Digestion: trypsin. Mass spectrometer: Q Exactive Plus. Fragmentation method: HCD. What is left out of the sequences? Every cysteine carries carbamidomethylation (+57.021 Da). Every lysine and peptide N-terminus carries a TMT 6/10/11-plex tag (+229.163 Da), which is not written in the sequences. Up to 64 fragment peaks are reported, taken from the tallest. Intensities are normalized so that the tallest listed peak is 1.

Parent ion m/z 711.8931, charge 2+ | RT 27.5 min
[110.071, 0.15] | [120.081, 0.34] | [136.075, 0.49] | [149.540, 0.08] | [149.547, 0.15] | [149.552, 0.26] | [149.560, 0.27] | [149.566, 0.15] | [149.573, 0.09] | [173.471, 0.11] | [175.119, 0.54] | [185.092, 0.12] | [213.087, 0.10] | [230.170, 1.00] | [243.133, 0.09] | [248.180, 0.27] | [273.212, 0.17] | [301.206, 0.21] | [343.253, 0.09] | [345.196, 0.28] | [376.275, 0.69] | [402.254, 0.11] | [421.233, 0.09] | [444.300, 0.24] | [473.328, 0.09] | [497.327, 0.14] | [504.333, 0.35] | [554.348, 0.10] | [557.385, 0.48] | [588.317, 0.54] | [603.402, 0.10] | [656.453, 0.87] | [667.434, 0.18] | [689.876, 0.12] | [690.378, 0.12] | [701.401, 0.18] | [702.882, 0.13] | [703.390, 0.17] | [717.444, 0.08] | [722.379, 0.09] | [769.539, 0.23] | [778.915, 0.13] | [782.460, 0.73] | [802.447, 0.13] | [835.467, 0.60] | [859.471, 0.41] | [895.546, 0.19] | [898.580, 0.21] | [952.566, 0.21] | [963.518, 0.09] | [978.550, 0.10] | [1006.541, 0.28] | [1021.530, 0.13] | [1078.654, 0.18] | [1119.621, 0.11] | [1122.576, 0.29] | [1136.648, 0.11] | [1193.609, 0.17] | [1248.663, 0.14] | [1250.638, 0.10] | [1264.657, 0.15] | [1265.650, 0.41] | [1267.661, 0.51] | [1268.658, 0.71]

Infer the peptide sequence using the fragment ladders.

Since the precursor at m/z 711.8931 has charge 2+, its neutral mass is 1421.772 Da.

Here is the y series, read from the C-terminus and starting from water plus a proton (19.018):
y1 175.119: +156.101 = R
y ion 722.379: +547.260 = a gap that this step does not resolve
y ion 835.467: +113.088 = L/I
y ion 1021.530: +186.063 = a gap that may be W, or A + D, or E + G (this step gives no order)
y ion 1122.576: +101.046 = T
End of the y ladder to MH+: 300.20 = A with the terminal +229.16

For the b series, read from the N-terminus and start from a proton (1.007):
b1 301.206: +300.199 = A with the terminal +229.16
b2 402.254: +101.048 = T
b ion 588.317: +186.063 = a gap that may be W, or A + D, or E + G (this step gives no order)
b ion 701.401: +113.084 = L/I
b ion 802.447: +101.046 = T
b ion 859.471: +57.024 = G
b ion 1006.541: +147.070 = F
b ion 1119.621: +113.080 = L/I
b ion 1248.663: +129.042 = E
Difference between MH+ less water and the last b ion: 156.11 = R

Result: AT[186.063 Da]LTGFLER, incomplete where a mass is shown. Each L may be isoleucine.

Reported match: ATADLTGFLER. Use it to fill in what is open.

186.063 = AD (calculated 186.064)
Peptide mass: 1421.772 Da (calculated).

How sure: near certain
Peaks accounted for: 120.08 imm F, 175.12 y_1+, 230.17 tag ion, 273.21 a_1+, 301.21 b_1+, 402.25 b_2+, 588.32 b_4+, 701.40 b_5+, 702.88 precursor-H2O++, 703.39 precursor-H2O++ M+1, 722.38 y_6+, 802.45 b_6+, 835.47 y_7+, 859.47 b_7+, 978.55 a_8+, 1006.54 b_8+, 1021.53 y_9+, 1119.62 b_9+, 1122.58 y_10+, 1248.66 b_10+